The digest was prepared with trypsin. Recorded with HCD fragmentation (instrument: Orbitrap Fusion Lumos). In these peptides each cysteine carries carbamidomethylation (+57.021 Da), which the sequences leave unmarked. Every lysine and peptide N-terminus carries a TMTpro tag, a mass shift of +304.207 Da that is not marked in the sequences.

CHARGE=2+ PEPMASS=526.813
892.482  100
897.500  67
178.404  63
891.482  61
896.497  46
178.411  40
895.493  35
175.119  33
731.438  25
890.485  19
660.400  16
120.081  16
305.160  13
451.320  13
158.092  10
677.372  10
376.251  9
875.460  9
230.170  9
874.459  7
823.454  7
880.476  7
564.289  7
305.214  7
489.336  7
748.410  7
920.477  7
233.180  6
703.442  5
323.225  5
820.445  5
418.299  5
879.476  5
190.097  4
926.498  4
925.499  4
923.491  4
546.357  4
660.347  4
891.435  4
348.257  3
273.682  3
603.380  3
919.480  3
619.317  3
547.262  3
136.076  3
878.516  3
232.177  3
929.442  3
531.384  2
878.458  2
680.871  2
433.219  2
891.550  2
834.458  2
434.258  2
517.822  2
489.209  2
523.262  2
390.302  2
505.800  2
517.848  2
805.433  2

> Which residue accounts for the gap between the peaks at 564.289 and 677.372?
Gap 113.083: leucine or isoleucine (L/I), residue mass 113.084.

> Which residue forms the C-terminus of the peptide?
Residue: arginine (R).

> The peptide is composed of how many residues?
It contains 8 residues.

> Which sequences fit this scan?
ALGGGAFR, secure, 99%

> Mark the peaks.
175.12,y1
564.29,y6
677.37,y7
376.25,b1
489.34,b2
546.36,b3
603.38,b4
660.40,b5
731.44,b6
158.09,y1-NH3
305.16,y2-NH3
433.22,y4-NH3
547.26,y6-NH3
660.35,y7-NH3
348.26,a1
703.44,a6
120.08,immonium F
305.21,cleaved tag

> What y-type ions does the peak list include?
y1, y6 and y7.

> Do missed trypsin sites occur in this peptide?
Zero.

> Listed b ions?
b1, b2, b3, b4, b5 and b6.